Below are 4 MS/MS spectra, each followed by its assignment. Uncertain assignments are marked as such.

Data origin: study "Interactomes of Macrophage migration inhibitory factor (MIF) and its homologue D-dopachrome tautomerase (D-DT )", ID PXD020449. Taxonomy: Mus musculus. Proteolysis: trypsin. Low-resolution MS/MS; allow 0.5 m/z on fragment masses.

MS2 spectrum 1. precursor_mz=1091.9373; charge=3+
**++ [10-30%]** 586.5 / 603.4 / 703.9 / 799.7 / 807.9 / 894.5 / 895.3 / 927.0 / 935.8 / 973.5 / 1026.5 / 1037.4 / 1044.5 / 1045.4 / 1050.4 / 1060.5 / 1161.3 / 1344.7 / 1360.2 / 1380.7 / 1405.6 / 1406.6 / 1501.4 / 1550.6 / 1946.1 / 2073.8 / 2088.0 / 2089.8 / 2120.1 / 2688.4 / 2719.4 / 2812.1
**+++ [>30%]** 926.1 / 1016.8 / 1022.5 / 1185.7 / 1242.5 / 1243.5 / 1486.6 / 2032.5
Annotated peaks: 586.5 -> y6 | 799.7 -> y9 | 1185.7 -> y13 | 1242.5 -> y14 | 1405.6 -> y15 | 894.5 -> y19^2 | 1037.4 -> y22^2 | 1486.6 -> b15 | 1016.8 -> b20^2 | 2688.4 -> b28 | 1344.7 -> b28^2 | 1380.7 -> b29^2 | 1550.6 -> b33^2 | 926.1 -> b19-18^2 | 1060.5 -> a11 | 1406.6 -> y15 iso1
Best match: SPLPSAPVLPELTAIPLTAYGPM[+15.9949]AAAAAAAAVVR
Confidence: 0.60
Neutral mass: 3272.790 Da

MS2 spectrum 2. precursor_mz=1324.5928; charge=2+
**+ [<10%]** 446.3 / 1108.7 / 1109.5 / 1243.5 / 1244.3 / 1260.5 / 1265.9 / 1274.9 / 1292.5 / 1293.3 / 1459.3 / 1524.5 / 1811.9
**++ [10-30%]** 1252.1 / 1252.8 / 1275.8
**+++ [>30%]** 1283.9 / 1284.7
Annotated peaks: 446.3 -> y4 | 1108.7 -> y10 | 1811.9 -> y16 | 1260.5 -> y21^2
Best match: QM[+15.9949]REM[+15.9949]EENFALEAANYQDTIGR
Confidence: 0.60
Neutral mass: 2647.171 Da

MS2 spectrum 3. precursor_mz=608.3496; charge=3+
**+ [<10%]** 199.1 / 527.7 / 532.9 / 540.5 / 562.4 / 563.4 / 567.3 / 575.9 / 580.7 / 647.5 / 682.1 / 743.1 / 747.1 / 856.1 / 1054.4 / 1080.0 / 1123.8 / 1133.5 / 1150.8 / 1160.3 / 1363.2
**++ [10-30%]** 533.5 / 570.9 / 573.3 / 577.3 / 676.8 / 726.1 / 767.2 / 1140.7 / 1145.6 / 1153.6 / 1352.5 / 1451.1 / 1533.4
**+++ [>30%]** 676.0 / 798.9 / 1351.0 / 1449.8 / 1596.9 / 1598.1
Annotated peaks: 533.5 -> y10^2 | 647.5 -> y12^2 | 1351.0 -> y13 | 676.0 -> y13^2 | 1449.8 -> y14 | 1596.9 -> y15 | 798.9 -> y15^2 | 570.9 -> y16^3 | 199.1 -> a2
Best match: ILM[+15.9949]VGLDAAGKTTILYK
Confidence: 0.90
Precursor error: -0.2 ppm
Share of listed intensity explained: 48%
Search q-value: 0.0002
Neutral mass: 1822.027 Da

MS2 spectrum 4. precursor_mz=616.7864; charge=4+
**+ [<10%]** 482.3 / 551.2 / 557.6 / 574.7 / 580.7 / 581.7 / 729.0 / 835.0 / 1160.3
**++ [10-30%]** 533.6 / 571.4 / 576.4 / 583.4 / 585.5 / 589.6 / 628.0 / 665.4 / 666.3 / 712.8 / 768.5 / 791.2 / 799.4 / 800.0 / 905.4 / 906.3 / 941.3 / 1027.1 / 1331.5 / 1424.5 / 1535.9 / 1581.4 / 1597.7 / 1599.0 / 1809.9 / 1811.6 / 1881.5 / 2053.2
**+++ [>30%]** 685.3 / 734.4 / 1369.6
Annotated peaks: 551.2 -> y4 | 665.4 -> y5 | 1597.7 -> y12 | 799.4 -> y12^2 | 533.6 -> y12^3 | 1809.9 -> y14 | 905.4 -> y14^2 | 941.3 -> y15^2 | 628.0 -> y15^3 | 2053.2 -> y17 | 1027.1 -> y17^2 | 685.3 -> y17^3 | 835.0 -> b14-18^2 | 734.4 -> y18^3 or b7-18
Best match: YTM[+15.9949]GDAPDFDRSQWLNEKFK
Confidence: 0.99
Precursor error: -0.0 ppm
Share of listed intensity explained: 46%
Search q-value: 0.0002
Neutral mass: 2463.116 Da